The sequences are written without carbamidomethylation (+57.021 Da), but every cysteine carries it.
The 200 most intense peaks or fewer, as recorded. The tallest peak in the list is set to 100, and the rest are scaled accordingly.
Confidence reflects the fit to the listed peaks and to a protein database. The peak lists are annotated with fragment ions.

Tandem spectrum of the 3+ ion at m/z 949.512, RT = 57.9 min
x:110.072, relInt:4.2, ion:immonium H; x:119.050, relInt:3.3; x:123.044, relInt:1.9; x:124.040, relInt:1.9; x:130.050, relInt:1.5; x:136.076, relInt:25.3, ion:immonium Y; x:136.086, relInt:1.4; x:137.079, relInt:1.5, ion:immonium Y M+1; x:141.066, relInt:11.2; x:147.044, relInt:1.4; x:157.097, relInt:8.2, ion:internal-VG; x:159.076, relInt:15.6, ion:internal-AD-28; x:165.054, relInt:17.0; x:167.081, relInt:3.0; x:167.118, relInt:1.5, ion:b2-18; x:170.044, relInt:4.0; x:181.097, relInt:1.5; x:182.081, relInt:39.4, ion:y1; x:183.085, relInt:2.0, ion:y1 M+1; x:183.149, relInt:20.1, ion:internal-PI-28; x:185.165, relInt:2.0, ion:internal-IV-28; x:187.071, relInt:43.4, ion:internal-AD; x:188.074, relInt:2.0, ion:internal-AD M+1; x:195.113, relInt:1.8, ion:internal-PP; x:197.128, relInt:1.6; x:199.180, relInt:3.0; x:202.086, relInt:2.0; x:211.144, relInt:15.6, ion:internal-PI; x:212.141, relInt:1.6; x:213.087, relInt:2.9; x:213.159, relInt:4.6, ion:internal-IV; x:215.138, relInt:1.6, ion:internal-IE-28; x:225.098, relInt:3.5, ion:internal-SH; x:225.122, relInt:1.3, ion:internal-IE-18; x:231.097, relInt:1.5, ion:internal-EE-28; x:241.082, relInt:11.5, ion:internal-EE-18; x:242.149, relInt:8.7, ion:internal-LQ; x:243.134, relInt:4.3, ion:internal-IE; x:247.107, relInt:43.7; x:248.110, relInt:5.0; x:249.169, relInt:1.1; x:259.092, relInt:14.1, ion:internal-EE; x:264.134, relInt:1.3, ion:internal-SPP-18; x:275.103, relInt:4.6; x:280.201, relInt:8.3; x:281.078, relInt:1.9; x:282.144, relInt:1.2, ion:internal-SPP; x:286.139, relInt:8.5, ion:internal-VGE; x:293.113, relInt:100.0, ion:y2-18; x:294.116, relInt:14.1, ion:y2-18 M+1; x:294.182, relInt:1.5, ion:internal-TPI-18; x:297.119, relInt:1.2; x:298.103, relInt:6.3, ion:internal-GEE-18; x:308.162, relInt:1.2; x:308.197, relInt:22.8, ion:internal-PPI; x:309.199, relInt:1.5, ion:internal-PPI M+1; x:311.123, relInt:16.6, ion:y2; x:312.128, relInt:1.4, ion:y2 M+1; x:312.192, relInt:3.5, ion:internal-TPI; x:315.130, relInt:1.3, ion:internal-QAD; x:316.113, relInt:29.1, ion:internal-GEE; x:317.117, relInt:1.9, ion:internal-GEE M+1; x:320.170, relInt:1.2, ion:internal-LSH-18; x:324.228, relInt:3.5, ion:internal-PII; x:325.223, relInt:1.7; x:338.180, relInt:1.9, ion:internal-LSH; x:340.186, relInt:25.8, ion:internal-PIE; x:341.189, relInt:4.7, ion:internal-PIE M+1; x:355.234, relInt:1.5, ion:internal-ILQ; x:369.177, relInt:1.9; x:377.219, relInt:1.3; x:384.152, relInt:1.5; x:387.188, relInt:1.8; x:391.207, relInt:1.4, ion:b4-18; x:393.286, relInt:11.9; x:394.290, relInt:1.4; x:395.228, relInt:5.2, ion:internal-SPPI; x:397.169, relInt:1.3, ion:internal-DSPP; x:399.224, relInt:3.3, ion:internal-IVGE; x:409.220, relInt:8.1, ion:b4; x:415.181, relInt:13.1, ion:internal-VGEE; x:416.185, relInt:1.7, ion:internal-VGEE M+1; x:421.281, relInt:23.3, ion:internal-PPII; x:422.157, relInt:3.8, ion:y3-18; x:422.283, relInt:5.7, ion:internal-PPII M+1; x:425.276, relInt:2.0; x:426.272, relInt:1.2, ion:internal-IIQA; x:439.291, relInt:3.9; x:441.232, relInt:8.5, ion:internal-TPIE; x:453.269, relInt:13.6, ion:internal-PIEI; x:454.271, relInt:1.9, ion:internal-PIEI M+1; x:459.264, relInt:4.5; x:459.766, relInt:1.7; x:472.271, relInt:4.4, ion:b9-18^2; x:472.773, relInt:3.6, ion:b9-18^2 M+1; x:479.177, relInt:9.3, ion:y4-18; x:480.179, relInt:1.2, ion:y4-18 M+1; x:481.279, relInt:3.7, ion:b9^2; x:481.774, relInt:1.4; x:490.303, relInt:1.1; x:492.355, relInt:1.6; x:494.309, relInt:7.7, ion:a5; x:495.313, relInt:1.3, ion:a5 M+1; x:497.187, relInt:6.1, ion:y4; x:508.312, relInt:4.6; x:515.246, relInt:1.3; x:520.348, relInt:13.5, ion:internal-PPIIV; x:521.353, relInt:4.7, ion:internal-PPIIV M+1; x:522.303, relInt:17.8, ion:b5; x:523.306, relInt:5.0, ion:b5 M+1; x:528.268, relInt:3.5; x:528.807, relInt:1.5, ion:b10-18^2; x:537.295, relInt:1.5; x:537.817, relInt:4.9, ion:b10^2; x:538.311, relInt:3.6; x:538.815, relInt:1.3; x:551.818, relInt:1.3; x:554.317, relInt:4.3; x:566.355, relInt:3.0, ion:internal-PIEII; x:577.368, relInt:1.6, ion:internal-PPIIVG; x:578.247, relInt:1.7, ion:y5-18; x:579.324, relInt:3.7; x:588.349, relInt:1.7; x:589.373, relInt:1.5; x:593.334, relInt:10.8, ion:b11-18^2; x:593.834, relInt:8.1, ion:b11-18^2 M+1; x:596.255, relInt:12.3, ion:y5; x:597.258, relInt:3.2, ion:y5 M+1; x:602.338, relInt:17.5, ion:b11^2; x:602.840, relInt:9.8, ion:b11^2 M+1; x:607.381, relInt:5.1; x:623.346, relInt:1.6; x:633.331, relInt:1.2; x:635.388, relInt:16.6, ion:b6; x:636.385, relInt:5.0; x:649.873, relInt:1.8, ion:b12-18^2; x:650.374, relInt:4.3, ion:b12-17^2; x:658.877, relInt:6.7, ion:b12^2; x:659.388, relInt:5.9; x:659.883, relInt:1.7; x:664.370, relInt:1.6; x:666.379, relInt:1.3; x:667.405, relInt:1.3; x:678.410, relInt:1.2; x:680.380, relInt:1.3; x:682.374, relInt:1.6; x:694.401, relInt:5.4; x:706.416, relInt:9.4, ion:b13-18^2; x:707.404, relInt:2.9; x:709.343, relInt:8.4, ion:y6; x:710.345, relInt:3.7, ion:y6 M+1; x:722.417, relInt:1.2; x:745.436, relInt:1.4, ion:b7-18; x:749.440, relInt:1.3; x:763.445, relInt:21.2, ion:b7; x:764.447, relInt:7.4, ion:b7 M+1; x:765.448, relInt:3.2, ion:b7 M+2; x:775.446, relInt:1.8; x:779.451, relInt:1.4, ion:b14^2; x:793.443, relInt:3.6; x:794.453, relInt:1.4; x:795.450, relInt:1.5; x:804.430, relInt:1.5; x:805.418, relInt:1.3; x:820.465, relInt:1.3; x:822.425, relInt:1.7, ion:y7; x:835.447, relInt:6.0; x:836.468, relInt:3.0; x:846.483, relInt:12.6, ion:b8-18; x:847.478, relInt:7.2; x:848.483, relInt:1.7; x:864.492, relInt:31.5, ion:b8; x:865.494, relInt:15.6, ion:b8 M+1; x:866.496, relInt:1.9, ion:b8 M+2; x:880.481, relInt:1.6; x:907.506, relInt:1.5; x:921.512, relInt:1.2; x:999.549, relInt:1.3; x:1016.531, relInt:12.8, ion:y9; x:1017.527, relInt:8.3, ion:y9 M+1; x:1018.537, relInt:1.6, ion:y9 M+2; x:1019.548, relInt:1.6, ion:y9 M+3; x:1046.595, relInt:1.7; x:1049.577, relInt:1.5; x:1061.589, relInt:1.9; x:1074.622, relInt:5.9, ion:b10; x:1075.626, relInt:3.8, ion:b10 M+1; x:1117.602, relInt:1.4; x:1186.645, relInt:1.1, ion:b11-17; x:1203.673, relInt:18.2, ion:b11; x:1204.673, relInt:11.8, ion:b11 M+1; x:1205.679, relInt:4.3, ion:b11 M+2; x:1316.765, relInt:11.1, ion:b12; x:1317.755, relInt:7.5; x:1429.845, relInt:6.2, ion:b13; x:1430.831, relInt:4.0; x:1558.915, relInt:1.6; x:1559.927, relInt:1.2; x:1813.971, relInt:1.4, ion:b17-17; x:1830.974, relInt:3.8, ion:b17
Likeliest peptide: ALSHILQTPIEIIQADSPPIIVGEEY - 0.99
Formula: C130H208N30O41; Calculated monoisotopic mass: 2845.5113 Da; Taxon: Homo sapiens; Measured neutral mass: 2845.514 Da; Residues whose order the peaks leave open: A1-H4, A15-S17, G23-E24

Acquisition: This sample is of Homo sapiens origin. Peptide fragmentation: HCD.